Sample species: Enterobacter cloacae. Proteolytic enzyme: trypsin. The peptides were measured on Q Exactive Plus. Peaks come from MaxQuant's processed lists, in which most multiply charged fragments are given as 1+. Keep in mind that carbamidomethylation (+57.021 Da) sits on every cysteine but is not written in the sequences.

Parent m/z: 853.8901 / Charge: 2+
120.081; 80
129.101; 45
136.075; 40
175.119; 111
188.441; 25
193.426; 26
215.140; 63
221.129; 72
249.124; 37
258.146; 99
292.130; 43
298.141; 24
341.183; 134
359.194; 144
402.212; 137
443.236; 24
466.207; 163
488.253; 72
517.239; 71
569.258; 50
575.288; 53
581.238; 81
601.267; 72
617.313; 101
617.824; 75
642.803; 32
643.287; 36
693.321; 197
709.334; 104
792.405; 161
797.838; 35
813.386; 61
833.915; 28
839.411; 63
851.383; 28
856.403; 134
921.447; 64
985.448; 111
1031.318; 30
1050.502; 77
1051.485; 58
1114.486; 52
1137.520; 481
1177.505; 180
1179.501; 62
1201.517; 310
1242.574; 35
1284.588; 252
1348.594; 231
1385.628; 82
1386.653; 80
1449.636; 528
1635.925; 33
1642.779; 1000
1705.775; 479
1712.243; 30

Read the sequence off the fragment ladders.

Precursor record: m/z 853.8901 | charge 2+ | neutral mass 1705.766 Da.

Series: y; read from: C-terminus; start: water plus a proton (19.018):
y1 175.119: +156.101 = R
y 466.207: +291.088 = possibly C(+57.02) + M
y 581.238: +115.031 = D
y 709.334: +128.096 = K
y 856.403: +147.069 = F
y 985.448: +129.045 = E
y 1114.486: +129.038 = E
y 1201.517: +87.031 = S
y 1348.594: +147.077 = F
y 1449.636: +101.042 = T
From the final y ion to the full peptide (MH+): 257.14 = possibly E + K, or R + T

Series: b; read from: N-terminus; start: a proton (1.007):
b 258.146: +257.139 = possibly E + K, or R + T
b 359.194: +101.048 = T
b 851.383: +492.189 = a gap, not read here
b 1385.628: +534.245 = a gap, not read here
The whole peptide (MH+ - H2O) lies 303.13 above the last b ion, matching possibly M(+15.99) + R

Between the cleavages of b 1385.628 and y 466.207, by the precursor mass: 144.05 = possibly G + S
Between the cleavages of b 1385.628 and y 175.119, by the precursor mass: 147.03 = M(+15.99)

Reading, N- to C-terminus: <gap 257.139>TFSEEFKD<gap 144.05>M(+15.99)R (unresolved stretches are given as masses).

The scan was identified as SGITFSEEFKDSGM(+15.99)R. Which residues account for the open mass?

SGI weighs 257.138, for the gap of 257.139.
SG weighs 144.053, for the gap of 144.05.
Its calculated mass is 1705.762 Da, and the precursor gives 1705.766.

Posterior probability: 99%
Assignments:
1449.636  y12
1137.520  y10-CH4SO
1201.517  y10
1284.588  y11-CH4SO
1348.594  y11
693.321  b13 2+
466.207  y4
792.405  y7-CH4SO
359.194  b4
402.212  y4-CH4SO
341.183  b4-H2O
856.403  y7
985.448  y8
175.119  y1
709.334  y6
258.146  b3
1385.628  b13
581.238  y5
120.081  immonium F
221.129  int(TF-CO)
488.253  b5-H2O
601.267  y10 2+
517.239  y5-CH4SO
921.447  y8-CH4SO
215.140  int(IT)
575.288  b6-H2O
1114.486  y9
249.124  int(TF)
851.383  b8